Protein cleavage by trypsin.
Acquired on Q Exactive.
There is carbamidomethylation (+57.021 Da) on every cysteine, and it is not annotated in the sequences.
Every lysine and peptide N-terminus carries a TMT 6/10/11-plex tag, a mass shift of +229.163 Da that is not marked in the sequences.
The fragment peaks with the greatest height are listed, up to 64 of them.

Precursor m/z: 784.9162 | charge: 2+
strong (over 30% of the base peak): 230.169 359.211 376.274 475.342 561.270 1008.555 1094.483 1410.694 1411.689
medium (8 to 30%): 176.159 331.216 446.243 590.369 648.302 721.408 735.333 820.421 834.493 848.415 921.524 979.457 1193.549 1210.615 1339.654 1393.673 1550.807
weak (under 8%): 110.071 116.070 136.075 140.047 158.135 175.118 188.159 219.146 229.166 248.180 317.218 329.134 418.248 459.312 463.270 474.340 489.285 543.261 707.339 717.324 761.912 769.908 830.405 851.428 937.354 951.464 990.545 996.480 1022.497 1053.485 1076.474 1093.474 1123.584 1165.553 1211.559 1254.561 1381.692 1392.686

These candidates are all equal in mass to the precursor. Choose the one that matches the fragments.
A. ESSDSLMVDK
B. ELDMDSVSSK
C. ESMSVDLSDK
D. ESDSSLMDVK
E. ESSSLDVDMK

D
Ion types: b and y; matched: 14 for A, 4 for B, 6 for C, 18 for D and 8 for E.

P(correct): 0.99
Annotation: [(376.274, "y1"), (475.342, "y2"), (590.369, "y3"), (721.408, "y4"), (834.493, "y5"), (921.524, "y6"), (1008.555, "y7"), (1123.584, "y8"), (1210.615, "y9"), (359.211, "b1"), (446.243, "b2"), (561.270, "b3"), (648.302, "b4"), (735.333, "b5"), (848.415, "b6"), (979.457, "b7"), (1094.483, "b8"), (1193.549, "b9"), (990.545, "y7-H2O"), (543.261, "b3-H2O"), (717.324, "b5-H2O"), (830.405, "b6-H2O"), (1076.474, "b8-H2O"), (331.216, "a1"), (418.248, "a2"), (707.339, "a5"), (820.421, "a6"), (951.464, "a7"), (1165.553, "a9"), (230.169, "whole tag")]